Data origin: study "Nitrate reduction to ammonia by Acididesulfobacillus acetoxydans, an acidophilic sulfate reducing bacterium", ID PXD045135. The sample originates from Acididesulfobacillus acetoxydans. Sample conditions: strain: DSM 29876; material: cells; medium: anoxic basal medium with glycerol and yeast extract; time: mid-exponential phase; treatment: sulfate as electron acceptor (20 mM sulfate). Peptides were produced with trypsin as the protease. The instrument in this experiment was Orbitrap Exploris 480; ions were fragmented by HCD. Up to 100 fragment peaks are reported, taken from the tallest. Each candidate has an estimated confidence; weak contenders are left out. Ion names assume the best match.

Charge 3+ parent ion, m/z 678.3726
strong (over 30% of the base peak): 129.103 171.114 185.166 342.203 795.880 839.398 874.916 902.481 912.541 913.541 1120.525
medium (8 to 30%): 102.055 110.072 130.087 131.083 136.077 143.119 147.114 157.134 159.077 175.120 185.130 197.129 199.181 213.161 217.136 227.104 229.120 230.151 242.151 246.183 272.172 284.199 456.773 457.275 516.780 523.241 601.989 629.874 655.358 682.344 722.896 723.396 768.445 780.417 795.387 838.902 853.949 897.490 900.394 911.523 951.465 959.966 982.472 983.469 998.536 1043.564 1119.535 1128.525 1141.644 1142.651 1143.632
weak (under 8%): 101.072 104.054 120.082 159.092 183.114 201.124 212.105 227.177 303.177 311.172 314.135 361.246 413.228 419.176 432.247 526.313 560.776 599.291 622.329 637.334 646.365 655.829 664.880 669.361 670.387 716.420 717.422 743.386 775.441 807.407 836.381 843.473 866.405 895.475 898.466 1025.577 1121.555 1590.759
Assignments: y1+ +R 175.12 | y2+ +Q 303.18 | y10++ 629.87 | y12++ +AD 722.90 | y13++ +D 780.42 | y14++ +F 853.95 | y15++ +P 902.48 | y15+++ 601.99 | b2+ +TK 230.15 | b13++ 723.40 | b11-H2O++ 622.33 | immonium Q 101.07 | immonium E 102.06 | immonium F 120.08
Candidate: TKPFDADFLLLSPREQR (confident)
Mods: none
Formula: C92H145N25O27
Matched intensity: 17%
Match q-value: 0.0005
From protein: Addiction module toxin, Txe/YoeB (DEACI_2882, A0A8S0W966)
Position in protein: 7-23
Taxon: Acididesulfobacillus acetoxydans
Order not shown by the fragments: T1-K2, A6-D7, F8-P13, R14-E15
Looks chimeric with: IGLASPEMIHNWSYGEVK (3+), giving y1+ 147.11 | b2+ 171.11 | y2+ 246.18 | b3+ 284.20 | y4+ 432.25 | y6+ 682.34 | y8+ 982.47